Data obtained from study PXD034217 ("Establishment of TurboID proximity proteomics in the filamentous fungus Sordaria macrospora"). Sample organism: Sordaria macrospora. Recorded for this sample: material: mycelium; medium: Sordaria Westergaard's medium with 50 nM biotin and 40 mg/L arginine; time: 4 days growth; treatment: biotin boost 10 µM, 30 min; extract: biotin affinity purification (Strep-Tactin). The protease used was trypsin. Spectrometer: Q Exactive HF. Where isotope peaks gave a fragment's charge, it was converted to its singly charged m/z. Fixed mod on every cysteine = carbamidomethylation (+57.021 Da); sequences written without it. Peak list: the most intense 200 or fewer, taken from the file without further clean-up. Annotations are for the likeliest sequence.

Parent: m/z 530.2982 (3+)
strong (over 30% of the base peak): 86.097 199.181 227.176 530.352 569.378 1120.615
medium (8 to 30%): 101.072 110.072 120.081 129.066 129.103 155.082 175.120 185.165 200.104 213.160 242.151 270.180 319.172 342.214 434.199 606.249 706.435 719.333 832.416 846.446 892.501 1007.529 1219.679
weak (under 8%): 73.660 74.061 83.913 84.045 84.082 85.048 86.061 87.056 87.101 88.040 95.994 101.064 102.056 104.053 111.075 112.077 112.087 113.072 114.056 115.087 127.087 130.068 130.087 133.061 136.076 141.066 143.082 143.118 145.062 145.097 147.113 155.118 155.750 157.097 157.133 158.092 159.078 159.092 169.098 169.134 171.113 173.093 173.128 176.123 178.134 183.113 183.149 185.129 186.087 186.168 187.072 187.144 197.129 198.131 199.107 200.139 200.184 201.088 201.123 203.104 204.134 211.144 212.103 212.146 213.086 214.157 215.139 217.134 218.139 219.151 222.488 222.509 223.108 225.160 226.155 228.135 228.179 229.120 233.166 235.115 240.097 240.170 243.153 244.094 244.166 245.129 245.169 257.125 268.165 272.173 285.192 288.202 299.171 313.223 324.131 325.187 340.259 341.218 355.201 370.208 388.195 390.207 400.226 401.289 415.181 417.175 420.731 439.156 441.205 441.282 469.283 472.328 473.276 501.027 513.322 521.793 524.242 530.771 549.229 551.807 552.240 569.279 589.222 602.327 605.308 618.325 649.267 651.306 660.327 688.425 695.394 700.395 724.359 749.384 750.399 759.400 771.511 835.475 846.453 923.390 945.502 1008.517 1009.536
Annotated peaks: 175.120 y1 | 288.202 y2 | 401.289 y3 | 472.328 y4 | 569.378 y5 | 285.192 y5 2+ | 706.435 y6 | 835.475 y7 | 892.501 y8 | 1007.529 y9 | 1120.615 y10 | 1219.679 y11 | 695.394 y13 2+ | 129.066 b2 | 200.104 b3 | 257.125 b4 | 370.208 b5 | 469.283 b6 | 158.092 y1-NH3 | 551.807 y10-H2O 2+ | 101.072 a2 | 342.214 a5 | 441.282 a6 | 115.087 AA-CO internal | 143.082 AA internal | 143.118 GL-CO internal | 157.133 AI-CO internal | 159.078 GE-CO internal | 169.098 PA internal | 171.113 GL internal | 185.129 AI internal | 185.165 LV-CO internal | 187.072 GE internal | 199.181 IL-CO internal | 201.123 LD-CO internal | 213.160 LV internal | 227.176 IL internal | 229.120 LD internal | 242.151 AGL internal | 270.180 GLV internal | 324.131 GEH internal | 341.218 AGLV internal | 415.181 LDGE internal | 439.156 DGEH internal | 84.045 immonium E-H2O | 86.097 immonium L/I | 88.040 immonium D | 102.056 immonium E | 110.072 immonium H | 112.087 immonium R-NH3 | 85.048 immonium E-H2O iso1 | 87.101 immonium L/I iso1 | 111.075 immonium H iso1 | 130.068 b2 iso1 | 176.123 y1 iso1 | 186.168 LV-CO internal iso1 | 200.184 IL-CO internal iso1 | 228.179 IL internal iso1 | 243.153 AGL internal iso1
Matches:
#1 GAAGLVLDGEHPAILR: 99%
Modified residues: none | Bonds covered: 14 of 15 | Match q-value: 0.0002 | From protein: Pyrroline-5-carboxylate reductase (SMACR_08891, A0A8S9A3Q4) | Species: Sordaria macrospora | Measured neutral mass: 1587.873 Da | Residues whose order the peaks leave open: G1-A2